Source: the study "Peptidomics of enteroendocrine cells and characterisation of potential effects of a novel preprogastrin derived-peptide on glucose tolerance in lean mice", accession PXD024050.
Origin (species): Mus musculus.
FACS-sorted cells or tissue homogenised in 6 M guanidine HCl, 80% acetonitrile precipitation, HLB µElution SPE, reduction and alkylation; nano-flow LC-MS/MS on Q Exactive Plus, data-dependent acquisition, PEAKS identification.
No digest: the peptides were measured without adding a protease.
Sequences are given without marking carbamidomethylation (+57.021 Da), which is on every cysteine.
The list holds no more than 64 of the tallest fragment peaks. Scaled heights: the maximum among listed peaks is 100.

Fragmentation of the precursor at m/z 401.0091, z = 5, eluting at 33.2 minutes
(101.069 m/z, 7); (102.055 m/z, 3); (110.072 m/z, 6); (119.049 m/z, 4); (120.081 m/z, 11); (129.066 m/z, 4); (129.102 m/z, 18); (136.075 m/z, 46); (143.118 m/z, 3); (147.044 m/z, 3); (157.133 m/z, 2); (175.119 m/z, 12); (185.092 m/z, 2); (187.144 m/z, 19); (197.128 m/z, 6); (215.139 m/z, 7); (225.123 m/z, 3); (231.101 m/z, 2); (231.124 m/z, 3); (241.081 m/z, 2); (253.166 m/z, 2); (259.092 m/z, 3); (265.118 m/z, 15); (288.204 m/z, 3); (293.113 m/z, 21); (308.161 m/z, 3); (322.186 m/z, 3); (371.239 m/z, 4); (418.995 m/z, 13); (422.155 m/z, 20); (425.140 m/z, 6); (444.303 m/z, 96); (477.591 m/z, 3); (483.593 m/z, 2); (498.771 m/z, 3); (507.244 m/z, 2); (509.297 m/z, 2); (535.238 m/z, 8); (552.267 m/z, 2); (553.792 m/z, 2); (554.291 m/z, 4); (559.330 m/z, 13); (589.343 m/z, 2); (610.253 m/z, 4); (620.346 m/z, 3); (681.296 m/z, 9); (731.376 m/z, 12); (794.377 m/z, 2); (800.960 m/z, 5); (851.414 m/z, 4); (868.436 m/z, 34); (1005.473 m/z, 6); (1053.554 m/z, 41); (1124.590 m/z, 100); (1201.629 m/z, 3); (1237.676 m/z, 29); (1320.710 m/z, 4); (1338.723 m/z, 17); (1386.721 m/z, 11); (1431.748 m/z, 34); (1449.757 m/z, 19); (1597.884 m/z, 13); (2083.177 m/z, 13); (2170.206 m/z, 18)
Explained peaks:
* 101.069 = immonium Q
* 102.055 = immonium E
* 110.072 = immonium H
* 129.066 = AG internal
* 136.075 = immonium Y
* 175.119 = y1
* 187.144 = TL-CO internal
* 197.128 = TL-H2O internal
* 215.139 = TL internal
* 241.081 = EE-H2O internal
* 259.092 = EE internal
* 265.118 = a2
* 293.113 = b2
* 422.155 = b3
* 425.140 = HGDD internal
* 444.303 = y3
* 498.771 = y8++
* 507.244 = a4
* 535.238 = b4
* 553.792 = y10-H2O++
* 554.291 = y10-NH3++
* 559.330 = y4
* 731.376 = y6
* 851.414 = y7-NH3
* 868.436 = y7
* 1053.554 = y9
* 1124.590 = y10
* 1237.676 = y11
* 1320.710 = y12-H2O
* 1338.723 = y12
* 1449.757 = y13-NH3
Proposed sequence: YEELQTLAGKHGDDLRR (0.99)
Formula: C85H137N27O29
Explained intensity: 73%
Backbone bonds with an ion: 13 of 16
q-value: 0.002
Protein: Keratin, type II cytoskeletal 8 (Krt8, P11679)
Neutral mass: 2000.009 Da
Stretches of unproven order: Y1-E2, G12-D13, L15-R16